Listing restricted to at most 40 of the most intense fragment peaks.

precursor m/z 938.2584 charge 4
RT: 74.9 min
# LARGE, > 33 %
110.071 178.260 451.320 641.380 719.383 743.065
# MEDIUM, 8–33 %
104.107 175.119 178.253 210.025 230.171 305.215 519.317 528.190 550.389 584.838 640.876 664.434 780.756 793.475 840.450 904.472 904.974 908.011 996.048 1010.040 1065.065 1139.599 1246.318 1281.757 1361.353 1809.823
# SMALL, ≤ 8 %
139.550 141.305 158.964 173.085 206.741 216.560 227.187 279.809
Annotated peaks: 451.320 y1, 550.389 y2, 664.434 y3, 793.475 y4, 1139.599 y7, 519.317 b4(2+), 584.838 b5(2+), 1281.757 b6, 641.380 b6(2+), 840.450 b10(2+), 904.974 b11(2+), 1010.040 b13(2+), 719.383 b14(3+), 743.065 b15(3+), 780.756 b16(3+), 110.071 imm H, 305.215 intact tag
Candidate: (tmtpro)-K(tmtpro)DGQMLPGEDEPLHALVTANTMENVK(tmtpro)
Chance of being right: 0.99
Not ruled out: -
Explained intensity: 60%; Cleavages seen: 14 of 25; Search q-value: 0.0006; Measured neutral mass: 3749.004 Da

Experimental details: Derived from Mus musculus. Recorded for this sample: material: heart. Digest: trypsin. Note that the data were acquired on Orbitrap Fusion Lumos with HCD fragmentation.